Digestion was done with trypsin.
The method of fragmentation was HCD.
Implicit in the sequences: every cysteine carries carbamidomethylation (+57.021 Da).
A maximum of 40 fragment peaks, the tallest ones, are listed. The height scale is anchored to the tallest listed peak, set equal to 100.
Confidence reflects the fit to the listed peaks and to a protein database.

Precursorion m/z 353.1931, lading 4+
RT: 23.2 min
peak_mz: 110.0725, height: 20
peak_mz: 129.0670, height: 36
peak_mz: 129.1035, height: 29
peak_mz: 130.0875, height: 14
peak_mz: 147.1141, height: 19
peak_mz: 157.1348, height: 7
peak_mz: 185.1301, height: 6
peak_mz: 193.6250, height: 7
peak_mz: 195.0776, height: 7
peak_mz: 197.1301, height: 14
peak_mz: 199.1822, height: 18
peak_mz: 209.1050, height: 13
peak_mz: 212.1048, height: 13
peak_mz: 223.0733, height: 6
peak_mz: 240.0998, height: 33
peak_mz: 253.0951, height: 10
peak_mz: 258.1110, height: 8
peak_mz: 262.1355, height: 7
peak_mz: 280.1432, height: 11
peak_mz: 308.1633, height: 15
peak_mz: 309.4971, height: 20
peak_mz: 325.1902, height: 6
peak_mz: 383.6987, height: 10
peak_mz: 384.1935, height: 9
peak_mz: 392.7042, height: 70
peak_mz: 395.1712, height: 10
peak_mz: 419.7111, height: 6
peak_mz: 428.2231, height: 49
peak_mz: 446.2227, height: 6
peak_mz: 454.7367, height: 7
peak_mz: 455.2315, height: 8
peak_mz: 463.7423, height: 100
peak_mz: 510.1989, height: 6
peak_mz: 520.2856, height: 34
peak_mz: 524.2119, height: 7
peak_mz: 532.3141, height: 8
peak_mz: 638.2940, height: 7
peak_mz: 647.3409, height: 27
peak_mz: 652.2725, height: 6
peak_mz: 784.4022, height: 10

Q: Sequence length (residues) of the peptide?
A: Peptide length = 12 residues.

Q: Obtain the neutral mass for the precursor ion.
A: 1408.743 Da. Working: subtract the proton mass 1.00728 from the m/z, then multiply by 4.

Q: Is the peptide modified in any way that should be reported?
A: No, none to report.

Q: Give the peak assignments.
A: 147.1141 y1, 532.3141 y4, 647.3409 y5, 784.4022 y6, 392.7042 y6 2+, 262.1355 y6 3+, 428.2231 y7 2+, 463.7423 y8 2+, 309.4971 y8 3+, 520.2856 y9 2+, 258.1110 b2, 129.1035 y1-H2O, 130.0875 y1-NH3, 193.6250 y3-NH3 2+, 383.6987 y6-H2O 2+, 384.1935 y6-NH3 2+, 419.7111 y7-NH3 2+, 454.7367 y8-H2O 2+, 455.2315 y8-NH3 2+, 240.0998 b2-H2O, 157.1348 internal LA-CO, 185.1301 internal LA, 209.1050 internal AH, 253.0951 internal HD, 280.1432 internal AAH, 395.1712 internal AAHD, 510.1989 internal HDEQ, 110.0725 H immonium

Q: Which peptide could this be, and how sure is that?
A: EQLLAAHDEQKK
Assignment confidence: 99%

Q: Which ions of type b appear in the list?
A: b2.